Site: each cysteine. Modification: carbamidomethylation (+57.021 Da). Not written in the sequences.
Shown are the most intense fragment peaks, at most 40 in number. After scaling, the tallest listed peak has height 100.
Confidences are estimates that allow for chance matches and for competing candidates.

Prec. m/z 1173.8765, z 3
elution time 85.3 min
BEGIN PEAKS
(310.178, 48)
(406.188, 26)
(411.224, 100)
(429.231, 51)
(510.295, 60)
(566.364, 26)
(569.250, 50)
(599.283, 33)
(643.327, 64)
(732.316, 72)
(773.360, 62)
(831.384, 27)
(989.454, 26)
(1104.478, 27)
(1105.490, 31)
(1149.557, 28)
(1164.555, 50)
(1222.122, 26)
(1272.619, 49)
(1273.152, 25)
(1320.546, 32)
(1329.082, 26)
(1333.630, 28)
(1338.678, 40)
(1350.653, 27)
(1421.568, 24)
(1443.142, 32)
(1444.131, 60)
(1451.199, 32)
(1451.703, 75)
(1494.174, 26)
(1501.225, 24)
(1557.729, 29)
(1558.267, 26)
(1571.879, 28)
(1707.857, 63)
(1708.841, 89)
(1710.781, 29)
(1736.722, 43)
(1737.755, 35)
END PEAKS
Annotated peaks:
y3	406.188
y4	569.250
y5	732.316
y6	831.384
y8	989.454
y9	1104.478
y11	1320.546
b28++	1557.729
y9 13C	1105.490
Interpretation: [Acetyl]-ATMTVDKSSSTAYMELARLTSEDSAVYYCAR
Reliability: long shot
Other candidates: ATMTVDK[Acetyl]SSSTAYMELARLTSEDSAVYYCAR, long shot
Same sequence; the site is what is uncertain.
Precursor neutral mass: 3518.608 Da

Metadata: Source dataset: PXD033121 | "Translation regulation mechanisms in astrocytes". The specimen is from Mus musculus. Enzyme: trypsin. Recorded with HCD fragmentation (instrument: Q Exactive HF).